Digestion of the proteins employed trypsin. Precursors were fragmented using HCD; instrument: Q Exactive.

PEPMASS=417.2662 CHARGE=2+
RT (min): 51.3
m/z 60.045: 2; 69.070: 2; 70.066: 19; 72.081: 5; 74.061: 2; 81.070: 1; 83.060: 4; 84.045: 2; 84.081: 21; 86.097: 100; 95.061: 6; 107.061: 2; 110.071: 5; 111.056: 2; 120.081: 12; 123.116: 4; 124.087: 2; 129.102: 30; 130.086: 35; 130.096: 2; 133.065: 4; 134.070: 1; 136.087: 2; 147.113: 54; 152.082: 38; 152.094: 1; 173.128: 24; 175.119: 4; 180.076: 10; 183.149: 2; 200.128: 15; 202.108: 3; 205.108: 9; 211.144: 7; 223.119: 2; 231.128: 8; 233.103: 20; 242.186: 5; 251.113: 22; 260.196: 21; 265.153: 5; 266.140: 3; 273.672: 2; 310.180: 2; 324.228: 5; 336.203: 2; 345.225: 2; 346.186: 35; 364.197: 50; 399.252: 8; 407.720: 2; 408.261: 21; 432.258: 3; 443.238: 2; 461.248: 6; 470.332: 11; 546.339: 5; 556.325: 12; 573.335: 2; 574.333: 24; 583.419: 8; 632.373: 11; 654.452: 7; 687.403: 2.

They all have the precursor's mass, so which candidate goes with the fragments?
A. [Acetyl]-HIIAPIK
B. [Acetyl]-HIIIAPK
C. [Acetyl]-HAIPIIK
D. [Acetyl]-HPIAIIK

C, that is, [Acetyl]-HAIPIIK. Matched b and y ions: 5 for A, 3 for B, 11 for C and 7 for D.

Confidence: 90%
Fragment annotation: 70.066 imm. P; 84.081 imm. K-NH3; 86.097 imm. L/I; 110.071 imm. H; 129.102 y1-H2O; 130.086 y1-NH3; 147.113 y1; 152.082 a1; 180.076 b1; 183.149 IP-CO internal; 211.144 IP internal; 223.119 a2; 231.128 b4^2; 233.103 b2-H2O; 242.186 y2-H2O; 251.113 b2; 260.196 y2; 324.228 IPI internal; 336.203 a3; 346.186 b3-H2O; 364.197 b3; 408.261 precursor-H2O^2; 443.238 b4-H2O; 461.248 b4; 470.332 y4; 546.339 a5; 556.325 b5-H2O; 574.333 b5; 583.419 y5; 654.452 y6